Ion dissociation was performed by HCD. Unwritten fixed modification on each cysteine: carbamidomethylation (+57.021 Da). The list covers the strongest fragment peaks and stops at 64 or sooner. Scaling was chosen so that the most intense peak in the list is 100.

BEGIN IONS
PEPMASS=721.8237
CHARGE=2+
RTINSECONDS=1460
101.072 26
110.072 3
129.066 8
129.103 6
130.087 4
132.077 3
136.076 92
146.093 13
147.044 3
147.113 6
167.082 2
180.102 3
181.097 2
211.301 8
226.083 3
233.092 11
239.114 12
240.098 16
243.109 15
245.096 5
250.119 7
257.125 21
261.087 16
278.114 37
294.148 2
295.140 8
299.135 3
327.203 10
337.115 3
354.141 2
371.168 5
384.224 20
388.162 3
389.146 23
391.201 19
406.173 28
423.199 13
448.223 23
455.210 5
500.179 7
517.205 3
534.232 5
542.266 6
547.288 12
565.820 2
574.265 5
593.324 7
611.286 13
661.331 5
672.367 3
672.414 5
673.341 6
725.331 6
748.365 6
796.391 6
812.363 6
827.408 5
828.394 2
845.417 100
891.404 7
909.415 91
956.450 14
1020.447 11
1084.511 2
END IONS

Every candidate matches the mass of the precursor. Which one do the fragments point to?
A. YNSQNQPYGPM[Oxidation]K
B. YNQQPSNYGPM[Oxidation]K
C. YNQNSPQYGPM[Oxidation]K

B = YNQQPSNYGPM[Oxidation]K.

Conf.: secure
Interpreted peaks: {"101.072": "imm(Q)", "129.103": "y1-H2O", "130.087": "y1-NH3", "136.076": "imm(Y)", "147.113": "y1", "243.109": "int NQ", "245.096": "int PM[Oxidation]", "250.119": "a2", "257.125": "int QQ", "261.087": "b2-NH3", "278.114": "b2", "294.148": "y2", "299.135": "int PSN", "327.203": "y3-CH4SO", "371.168": "int NQQ", "384.224": "y4-CH4SO", "388.162": "b3-H2O", "389.146": "b3-NH3", "391.201": "y3", "406.173": "b3", "448.223": "y4", "455.210": "y8++", "517.205": "b4-NH3", "534.232": "b4", "547.288": "y5-CH4SO", "574.265": "y10-H2O++", "611.286": "y5", "661.331": "y6-CH4SO", "725.331": "y6", "748.365": "y7-CH4SO", "812.363": "y7", "845.417": "y8-CH4SO", "891.404": "y8-H2O", "909.415": "y8", "1020.447": "y9-NH3"}